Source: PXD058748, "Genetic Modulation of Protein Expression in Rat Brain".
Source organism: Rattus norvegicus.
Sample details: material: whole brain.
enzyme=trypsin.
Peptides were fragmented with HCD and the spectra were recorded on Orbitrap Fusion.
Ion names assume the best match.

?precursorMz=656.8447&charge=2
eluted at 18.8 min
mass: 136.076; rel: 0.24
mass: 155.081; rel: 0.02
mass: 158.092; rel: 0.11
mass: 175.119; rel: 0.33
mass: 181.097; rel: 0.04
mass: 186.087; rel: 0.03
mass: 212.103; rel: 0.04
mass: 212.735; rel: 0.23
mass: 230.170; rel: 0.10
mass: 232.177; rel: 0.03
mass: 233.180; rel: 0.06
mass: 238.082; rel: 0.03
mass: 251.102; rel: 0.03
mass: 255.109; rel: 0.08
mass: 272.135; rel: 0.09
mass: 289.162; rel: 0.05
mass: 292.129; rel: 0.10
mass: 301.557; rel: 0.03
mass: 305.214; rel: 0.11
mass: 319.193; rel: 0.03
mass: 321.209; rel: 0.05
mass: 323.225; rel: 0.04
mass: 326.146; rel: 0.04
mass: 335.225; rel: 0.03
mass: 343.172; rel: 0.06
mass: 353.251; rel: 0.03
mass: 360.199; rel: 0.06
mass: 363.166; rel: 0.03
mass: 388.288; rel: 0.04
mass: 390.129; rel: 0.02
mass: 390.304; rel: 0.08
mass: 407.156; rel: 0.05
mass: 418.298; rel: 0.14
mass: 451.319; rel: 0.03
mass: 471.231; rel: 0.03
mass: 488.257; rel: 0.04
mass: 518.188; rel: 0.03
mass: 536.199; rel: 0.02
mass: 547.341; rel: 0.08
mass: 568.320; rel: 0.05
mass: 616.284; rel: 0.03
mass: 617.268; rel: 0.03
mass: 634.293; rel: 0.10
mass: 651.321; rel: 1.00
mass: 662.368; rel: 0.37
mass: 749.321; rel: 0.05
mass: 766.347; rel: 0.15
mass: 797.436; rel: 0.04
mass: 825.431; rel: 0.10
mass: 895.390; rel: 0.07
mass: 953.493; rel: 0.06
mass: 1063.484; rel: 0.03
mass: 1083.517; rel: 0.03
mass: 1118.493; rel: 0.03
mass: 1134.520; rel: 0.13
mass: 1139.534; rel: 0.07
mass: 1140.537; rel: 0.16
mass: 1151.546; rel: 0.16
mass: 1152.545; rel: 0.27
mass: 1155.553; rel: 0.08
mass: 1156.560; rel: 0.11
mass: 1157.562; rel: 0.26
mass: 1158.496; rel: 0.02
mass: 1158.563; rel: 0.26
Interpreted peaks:
immonium Y 136.076
y1-NH3 158.092
y1 175.119
int. AN 186.087
y2-NH3 272.135
y2 289.162
int. YQ 292.129
cleaved tag 305.214
y3-NH3 343.172
y3 360.199
int. YQA 363.166
a1 390.304
int. DYQ 407.156
b1 418.298
y4-NH3 471.231
y4 488.257
int. EDYQ 536.199
b2 547.341
y5-NH3 634.293
y5 651.321
b3 662.368
y6-NH3 749.321
y6 766.347
a4 797.436
b4 825.431
y7 895.390
b5 953.493
Likeliest peptide: [TMTpro]-LEDYQANR
P(correct): 0.99
PTMs: a TMTpro tag on the N-terminus; Precursor mass error: +0.4 ppm; Bonds covered: 7 of 7; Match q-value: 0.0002; Protein match: Nuclear pore complex protein Nup98-Nup96 (Nup98, P49793); Location: 205-212; Taxon: Rattus norvegicus; Residues whose order the peaks leave open: none